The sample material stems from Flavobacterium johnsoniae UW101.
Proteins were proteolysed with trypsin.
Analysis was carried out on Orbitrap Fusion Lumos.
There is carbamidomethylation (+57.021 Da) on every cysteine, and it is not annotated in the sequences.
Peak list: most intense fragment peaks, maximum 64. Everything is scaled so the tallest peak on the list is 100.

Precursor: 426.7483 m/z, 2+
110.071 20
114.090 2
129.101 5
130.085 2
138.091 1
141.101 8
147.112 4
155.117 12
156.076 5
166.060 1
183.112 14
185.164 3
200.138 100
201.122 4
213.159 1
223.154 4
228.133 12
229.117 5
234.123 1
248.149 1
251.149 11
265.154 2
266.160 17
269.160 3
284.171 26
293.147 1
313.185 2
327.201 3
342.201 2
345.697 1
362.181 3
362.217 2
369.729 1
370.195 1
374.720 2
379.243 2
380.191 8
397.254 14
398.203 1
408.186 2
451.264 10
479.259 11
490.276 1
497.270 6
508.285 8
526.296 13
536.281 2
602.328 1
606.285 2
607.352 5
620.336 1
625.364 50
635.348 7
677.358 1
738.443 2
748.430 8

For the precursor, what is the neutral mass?
Subtract 1.00728 from the m/z and multiply the result by 2: 851.482 Da.

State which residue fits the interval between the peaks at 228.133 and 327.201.
The residue matching the gap of 99.068 is valine (V), residue mass 99.068.

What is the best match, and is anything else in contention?
NIVELHK
Reliability: very high
Other contenders: none close

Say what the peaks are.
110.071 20 imm(H)
114.090 2 unassigned
129.101 5 y1-H2O
130.085 2 y1-NH3
138.091 1 unassigned
141.101 8 unassigned
147.112 4 y1
155.117 12 unassigned
156.076 5 unassigned
166.060 1 unassigned
183.112 14 unassigned
185.164 3 internal IV-CO
200.138 100 a2
201.122 4 internal VE-CO
213.159 1 internal IV
223.154 4 internal LH-CO
228.133 12 b2
229.117 5 internal VE
234.123 1 unassigned
248.149 1 unassigned
251.149 11 internal LH
265.154 2 unassigned
266.160 17 y2-H2O
269.160 3 unassigned
284.171 26 y2
293.147 1 unassigned
313.185 2 y5²⁺
327.201 3 b3
342.201 2 internal IVE
345.697 1 unassigned
362.181 3 internal ELH-H2O
362.217 2 unassigned
369.729 1 y6²⁺
370.195 1 unassigned
374.720 2 unassigned
379.243 2 y3-H2O
380.191 8 internal ELH
397.254 14 y3
398.203 1 unassigned
408.186 2 unassigned
451.264 10 unassigned
479.259 11 internal VELH
490.276 1 unassigned
497.270 6 unassigned
508.285 8 y4-H2O
526.296 13 y4
536.281 2 unassigned
602.328 1 unassigned
606.285 2 unassigned
607.352 5 y5-H2O
620.336 1 unassigned
625.364 50 y5
635.348 7 unassigned
677.358 1 unassigned
738.443 2 y6
748.430 8 unassigned

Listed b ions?
b2 and b3.

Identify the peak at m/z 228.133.
For m/z 228.133, the assignment is b2: the first 2 residues (NI), charge 1+.

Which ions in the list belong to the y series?
y1, y2, y3, y4, y5 and y6.